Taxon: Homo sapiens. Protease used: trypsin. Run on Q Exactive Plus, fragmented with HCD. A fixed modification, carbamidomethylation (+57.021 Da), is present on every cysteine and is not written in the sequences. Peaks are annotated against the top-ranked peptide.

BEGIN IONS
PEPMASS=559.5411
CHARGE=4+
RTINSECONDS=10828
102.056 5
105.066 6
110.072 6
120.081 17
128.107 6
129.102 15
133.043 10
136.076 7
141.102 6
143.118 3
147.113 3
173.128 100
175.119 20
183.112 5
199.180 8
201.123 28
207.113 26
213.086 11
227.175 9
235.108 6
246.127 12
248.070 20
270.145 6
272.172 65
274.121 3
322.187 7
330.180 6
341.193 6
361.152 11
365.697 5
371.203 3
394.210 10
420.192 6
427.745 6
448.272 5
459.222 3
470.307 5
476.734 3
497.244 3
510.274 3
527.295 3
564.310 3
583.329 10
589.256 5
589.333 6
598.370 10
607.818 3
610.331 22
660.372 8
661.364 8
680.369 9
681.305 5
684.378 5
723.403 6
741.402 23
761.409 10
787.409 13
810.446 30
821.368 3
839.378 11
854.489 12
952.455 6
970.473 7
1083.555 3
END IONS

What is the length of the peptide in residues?
A total of 20 residues.

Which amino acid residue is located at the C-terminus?
Arginine [R].

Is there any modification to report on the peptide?
Yes. To report: phosphorylation on S18.

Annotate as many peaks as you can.
y_1 (175.119), y_2 (272.172), y_6 (681.305), y_8 (839.378), y_8++ (420.192), y_9 (952.455), y_9++ (476.734), b_2 (201.123), b_4 (470.307), b_5 (598.370), b_7 (810.446), y_3-H3PO4 (341.193), y_6-H3PO4 (583.329), y_7-H3PO4 (684.378), y_8-H3PO4 (741.402), y_8-H2O (821.368), y_8-H3PO4++ (371.203), y_9-H3PO4 (854.489), y_9-H3PO4++ (427.745), y_12-H3PO4++ (607.818), b_2-H2O (183.112), a_2 (173.128), LL-CO internal (199.180), PD internal (213.086), LL internal (227.175), CI-CO internal (246.127), SC internal (248.070), CI internal (274.121), ISC internal (361.152), RQPD internal (497.244), Imm-C(cam) (133.043)

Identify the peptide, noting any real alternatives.
SLLRQPDISCILGTGGKS[Phospho]PR (prob. 99%)

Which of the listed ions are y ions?
y1, y2, y6, y8 and y9.

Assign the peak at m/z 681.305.
m/z: 681.305 | Ion: y_6 | Description: the last 6 residues (GGKSPR), charge 1+